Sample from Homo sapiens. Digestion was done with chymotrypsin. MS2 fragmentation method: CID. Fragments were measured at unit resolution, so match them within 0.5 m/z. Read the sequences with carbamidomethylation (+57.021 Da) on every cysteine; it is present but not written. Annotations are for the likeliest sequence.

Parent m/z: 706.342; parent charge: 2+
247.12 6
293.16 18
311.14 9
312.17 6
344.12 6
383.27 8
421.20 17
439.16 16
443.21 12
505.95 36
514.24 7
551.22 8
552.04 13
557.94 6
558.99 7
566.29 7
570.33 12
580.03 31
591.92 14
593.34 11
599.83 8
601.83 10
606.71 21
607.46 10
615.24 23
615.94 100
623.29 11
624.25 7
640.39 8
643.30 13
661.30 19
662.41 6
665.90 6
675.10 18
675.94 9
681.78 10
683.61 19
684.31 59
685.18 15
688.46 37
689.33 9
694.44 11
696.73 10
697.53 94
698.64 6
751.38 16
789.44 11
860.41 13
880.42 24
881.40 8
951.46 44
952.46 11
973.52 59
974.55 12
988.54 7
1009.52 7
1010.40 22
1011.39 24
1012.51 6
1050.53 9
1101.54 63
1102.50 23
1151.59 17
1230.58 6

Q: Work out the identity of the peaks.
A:
y2 +EY 311.14
y3 +Q 439.16
y5 +AL 623.29
y6 +K 751.38
y7 +E 880.42
y8 +A 951.46
y9 +V 1050.53
y10 +T 1151.59
b6 661.30
b7 +K 789.44
b8 +A 860.41
b9 +L 973.52
b10 +Q 1101.54
b10^2 551.22
b11 +E 1230.58
b11^2 615.94
y2-18 293.16
y3-18 421.20
b3-18 344.12
b4-18 443.21
b5-18 514.24
b6-18 643.30
precursor-18^2 697.53
b6 iso1 662.41
y7 iso1 881.40
y8 iso1 952.46
b9 iso1 974.55
b10 iso1 1102.50

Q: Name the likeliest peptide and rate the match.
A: METVAEKALQEY (prob. 99%)

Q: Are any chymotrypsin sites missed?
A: 1 skipped, after L9.